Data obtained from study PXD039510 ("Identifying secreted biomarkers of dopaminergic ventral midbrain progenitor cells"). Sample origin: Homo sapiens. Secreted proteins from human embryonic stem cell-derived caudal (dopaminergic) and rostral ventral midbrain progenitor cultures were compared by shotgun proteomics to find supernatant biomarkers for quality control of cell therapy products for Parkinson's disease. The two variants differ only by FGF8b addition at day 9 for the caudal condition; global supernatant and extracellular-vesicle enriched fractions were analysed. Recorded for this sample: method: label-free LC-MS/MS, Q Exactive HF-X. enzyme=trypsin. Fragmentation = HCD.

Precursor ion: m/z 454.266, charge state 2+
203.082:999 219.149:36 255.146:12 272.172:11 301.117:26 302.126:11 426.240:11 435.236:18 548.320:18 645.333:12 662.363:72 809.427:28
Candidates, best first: {"FNVSLTVK": "toss-up"}
Measured neutral mass: 906.517 Da
Peak assignments:
203.082 999 n/a
219.149 36 n/a
255.146 12 n/a
272.172 11 n/a
301.117 26 n/a
302.126 11 n/a
426.240 11 n/a
435.236 18 n/a
548.320 18 n/a
645.333 12 b6-NH3
662.363 72 b6
809.427 28 n/a